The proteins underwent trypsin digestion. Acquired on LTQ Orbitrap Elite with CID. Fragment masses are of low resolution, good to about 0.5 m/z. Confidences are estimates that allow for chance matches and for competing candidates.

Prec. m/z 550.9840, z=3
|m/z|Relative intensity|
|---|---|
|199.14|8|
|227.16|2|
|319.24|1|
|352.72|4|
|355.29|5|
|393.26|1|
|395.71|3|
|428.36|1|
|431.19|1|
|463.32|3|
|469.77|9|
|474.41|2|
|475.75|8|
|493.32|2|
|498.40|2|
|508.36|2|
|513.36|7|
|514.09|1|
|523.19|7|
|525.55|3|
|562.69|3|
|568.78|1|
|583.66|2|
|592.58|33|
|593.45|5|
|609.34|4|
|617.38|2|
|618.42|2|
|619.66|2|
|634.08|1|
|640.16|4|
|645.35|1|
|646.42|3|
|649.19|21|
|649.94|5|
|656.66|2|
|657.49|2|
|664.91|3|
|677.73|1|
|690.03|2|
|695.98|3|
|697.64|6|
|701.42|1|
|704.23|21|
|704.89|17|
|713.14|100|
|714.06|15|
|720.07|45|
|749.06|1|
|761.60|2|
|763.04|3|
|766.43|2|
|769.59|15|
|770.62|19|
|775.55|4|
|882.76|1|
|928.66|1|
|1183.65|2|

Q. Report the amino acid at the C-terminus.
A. The residue is threonine (T).

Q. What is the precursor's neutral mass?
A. It comes to 1649.930 Da, via (m/z − 1.00728) × 3.

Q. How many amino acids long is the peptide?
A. 14 amino acid residues.

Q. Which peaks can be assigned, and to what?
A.
m/z 1183.65: y10
m/z 592.58: y10++
m/z 649.19: y11++
m/z 713.14: y12++
m/z 475.75: y12+++
m/z 513.36: y13+++
m/z 227.16: b2
m/z 355.29: b3
m/z 498.40: b9++
m/z 469.77: y12-H2O+++
m/z 199.14: a2
m/z 704.23: y12-H2O++ or y12-NH3++
m/z 769.59: y13++ or y6

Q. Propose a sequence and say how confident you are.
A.
- LLQLPLGFLYVHHT [0.99]